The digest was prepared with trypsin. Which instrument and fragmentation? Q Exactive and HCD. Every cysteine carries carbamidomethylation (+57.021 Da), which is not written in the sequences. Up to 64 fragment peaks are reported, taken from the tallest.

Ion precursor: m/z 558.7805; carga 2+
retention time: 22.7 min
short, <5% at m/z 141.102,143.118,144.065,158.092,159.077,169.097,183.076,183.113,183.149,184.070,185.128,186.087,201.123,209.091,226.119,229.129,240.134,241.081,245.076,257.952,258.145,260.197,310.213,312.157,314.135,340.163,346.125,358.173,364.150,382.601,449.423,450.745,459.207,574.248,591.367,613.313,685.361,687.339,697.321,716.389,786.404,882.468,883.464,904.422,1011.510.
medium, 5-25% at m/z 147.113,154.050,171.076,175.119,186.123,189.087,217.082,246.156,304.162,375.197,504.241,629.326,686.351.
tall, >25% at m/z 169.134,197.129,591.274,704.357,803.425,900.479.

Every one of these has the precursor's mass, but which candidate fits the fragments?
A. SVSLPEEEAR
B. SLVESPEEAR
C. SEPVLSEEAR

SEPVLSEEAR, listed as C. b and y ions matched in the spectrum: 5 for A, 6 for B and 12 for C.

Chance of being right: 99%
Peak assignments: 158.092 [y1-NH3] | 169.134 [internal PV-CO] | 175.119 [y1] | 183.113 [internal LS-H2O] | 189.087 [a2] | 197.129 [internal PV] | 201.123 [internal LS] | 217.082 [b2] | 229.129 [y2-NH3] | 246.156 [y2] | 310.213 [internal PVL] | 314.135 [b3] | 346.125 [internal SEE] | 358.173 [y3-NH3] | 375.197 [y3] | 450.745 [y8 2+] | 459.207 [internal LSEE] | 504.241 [y4] | 574.248 [y5-NH3] | 591.274 [y5] | 613.313 [b6] | 686.351 [y6-H2O] | 704.357 [y6] | 786.404 [y7-NH3] | 803.425 [y7] | 882.468 [y8-H2O] | 900.479 [y8] | 1011.510 [y9-H2O]